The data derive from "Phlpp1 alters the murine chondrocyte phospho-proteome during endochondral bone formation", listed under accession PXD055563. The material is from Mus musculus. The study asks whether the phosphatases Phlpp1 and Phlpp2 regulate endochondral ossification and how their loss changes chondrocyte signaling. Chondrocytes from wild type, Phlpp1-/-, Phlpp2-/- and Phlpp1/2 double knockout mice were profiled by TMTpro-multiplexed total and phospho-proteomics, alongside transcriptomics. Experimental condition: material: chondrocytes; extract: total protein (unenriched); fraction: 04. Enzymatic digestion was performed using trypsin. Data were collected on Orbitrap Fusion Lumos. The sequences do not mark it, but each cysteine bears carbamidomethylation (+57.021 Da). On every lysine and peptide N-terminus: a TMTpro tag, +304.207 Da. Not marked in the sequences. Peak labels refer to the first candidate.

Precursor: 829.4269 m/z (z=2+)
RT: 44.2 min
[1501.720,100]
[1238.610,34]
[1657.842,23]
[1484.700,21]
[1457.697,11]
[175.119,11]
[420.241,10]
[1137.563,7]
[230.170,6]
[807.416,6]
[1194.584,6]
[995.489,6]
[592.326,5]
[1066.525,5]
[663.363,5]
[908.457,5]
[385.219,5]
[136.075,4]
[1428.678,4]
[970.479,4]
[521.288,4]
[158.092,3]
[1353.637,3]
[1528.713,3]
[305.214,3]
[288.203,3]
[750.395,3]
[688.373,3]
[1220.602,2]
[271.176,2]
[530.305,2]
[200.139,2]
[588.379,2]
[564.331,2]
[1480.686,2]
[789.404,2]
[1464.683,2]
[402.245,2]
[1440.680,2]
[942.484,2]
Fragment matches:
- 175.119: y1+
- 288.203: y2+
- 402.245: y3+
- 530.305: y4+
- 688.373: y6+
- 908.457: y8+
- 995.489: y9+
- 1066.525: y10+
- 1137.563: y11+
- 1238.610: y12+
- 420.241: b1+
- 521.288: b2+
- 592.326: b3+
- 663.363: b4+
- 750.395: b5+
- 807.416: b6+
- 970.479: b7+
- 158.092: y1-NH3+
- 271.176: y2-NH3+
- 385.219: y3-NH3+
- 1220.602: y12-H2O+
- 789.404: b6-H2O+
- 564.331: a3+
- 942.484: a7+
- 1657.842: p+
- 136.075: imm(Y)
- 305.214: tag ion
Candidates, best first:
1) DTAASGYGTQNIR - confident, 99%
Molecular formula: C63[13C]7H113N19[15N]2O25; Theoretical neutral mass: 1656.8392 Da; Error: +0.0 ppm; Explained intensity: 50%; Cleavages seen: 11 of 12; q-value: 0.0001; Protein match: Nitric oxide synthase-interacting protein (Nosip, Q9D6T0); Location: 22-34; Order taken from the database: G8-T9